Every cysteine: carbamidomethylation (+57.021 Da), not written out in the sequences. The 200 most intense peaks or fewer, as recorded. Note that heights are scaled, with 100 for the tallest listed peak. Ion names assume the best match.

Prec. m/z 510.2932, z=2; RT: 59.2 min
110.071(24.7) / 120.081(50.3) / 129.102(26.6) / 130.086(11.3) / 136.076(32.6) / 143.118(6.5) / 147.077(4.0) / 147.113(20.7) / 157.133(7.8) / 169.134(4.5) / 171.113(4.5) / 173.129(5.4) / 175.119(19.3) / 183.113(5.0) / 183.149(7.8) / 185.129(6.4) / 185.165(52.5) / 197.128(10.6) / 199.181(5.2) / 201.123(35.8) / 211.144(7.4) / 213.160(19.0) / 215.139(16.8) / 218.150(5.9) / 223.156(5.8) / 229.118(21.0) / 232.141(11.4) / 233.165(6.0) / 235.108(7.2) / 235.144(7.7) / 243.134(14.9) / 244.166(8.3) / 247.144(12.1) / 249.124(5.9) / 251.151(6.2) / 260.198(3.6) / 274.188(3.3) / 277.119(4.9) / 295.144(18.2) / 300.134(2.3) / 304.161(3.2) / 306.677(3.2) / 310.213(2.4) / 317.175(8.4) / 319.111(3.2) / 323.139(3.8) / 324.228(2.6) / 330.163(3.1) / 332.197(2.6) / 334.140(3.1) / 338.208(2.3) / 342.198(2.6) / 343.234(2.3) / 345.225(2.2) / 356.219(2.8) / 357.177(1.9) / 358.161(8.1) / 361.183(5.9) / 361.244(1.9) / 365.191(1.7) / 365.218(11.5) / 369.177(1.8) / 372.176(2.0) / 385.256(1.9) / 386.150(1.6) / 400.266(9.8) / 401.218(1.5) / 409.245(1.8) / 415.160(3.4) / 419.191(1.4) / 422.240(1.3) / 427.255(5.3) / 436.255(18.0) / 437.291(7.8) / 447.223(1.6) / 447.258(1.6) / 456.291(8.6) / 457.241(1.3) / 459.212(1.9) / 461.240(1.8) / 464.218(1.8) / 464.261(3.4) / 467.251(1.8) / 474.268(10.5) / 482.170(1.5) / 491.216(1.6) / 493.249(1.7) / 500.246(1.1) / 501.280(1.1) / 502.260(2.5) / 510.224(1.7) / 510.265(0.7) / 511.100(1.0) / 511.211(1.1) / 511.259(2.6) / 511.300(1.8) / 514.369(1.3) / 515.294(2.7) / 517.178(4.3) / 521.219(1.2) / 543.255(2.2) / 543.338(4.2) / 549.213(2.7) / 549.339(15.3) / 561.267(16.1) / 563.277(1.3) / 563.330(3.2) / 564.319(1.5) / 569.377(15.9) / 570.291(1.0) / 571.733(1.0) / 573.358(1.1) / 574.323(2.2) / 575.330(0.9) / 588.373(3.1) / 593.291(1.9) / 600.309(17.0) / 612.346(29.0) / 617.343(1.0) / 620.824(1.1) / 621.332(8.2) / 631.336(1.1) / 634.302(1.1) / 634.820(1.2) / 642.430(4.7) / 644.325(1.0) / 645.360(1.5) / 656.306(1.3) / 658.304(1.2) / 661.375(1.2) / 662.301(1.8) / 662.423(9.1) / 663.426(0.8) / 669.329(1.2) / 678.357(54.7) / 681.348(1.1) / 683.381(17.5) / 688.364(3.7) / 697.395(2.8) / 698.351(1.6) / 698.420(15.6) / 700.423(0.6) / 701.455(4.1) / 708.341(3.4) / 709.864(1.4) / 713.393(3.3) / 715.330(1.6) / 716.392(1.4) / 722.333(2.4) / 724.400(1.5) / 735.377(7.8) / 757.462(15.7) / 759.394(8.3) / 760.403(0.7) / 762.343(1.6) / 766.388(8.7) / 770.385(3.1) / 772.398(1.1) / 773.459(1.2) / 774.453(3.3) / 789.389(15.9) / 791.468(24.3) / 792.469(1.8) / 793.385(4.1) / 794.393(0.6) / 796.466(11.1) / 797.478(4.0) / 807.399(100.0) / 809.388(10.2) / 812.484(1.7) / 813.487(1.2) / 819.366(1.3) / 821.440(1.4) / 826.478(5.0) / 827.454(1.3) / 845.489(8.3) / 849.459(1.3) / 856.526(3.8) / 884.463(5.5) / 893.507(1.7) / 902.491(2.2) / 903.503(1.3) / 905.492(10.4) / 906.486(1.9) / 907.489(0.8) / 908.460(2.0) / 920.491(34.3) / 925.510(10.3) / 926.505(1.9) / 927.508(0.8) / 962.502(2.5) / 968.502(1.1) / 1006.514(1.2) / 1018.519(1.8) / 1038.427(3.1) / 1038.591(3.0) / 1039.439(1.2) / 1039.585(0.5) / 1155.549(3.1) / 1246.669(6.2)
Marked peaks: 147.113 (y1 +K), 218.150 (y2 +A), 365.218 (y3 +F), 436.255 (y4 +A), 549.339 (y5 +I), 662.423 (y6 +I), 791.468 (y7 +E), 229.118 (b2 +VE), 358.161 (b3 +E), 129.102 (y1-H2O), 130.086 (y1-NH3), 773.459 (y7-H2O), 902.491 (y8-H2O), 201.123 (a2), 330.163 (a3), 332.197 (int(IAF)), 338.208 (int(EII-H2O)), 356.219 (int(EII)), 372.176 (int(EEI)), 427.255 (int(EIIA)), 120.081 (immonium F), 663.426 (y6 13C), 792.469 (y7 13C)
Best candidate: VEEIIAFAK (very strong, 99%)
Modifications: none | Monoisotopic mass: 1018.5699 Da | Explained intensity: 21% | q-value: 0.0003 | Neutral mass: 1018.572 Da

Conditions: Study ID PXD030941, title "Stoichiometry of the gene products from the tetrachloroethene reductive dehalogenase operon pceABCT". enzyme=trypsin. Instrument = Orbitrap Exploris 480.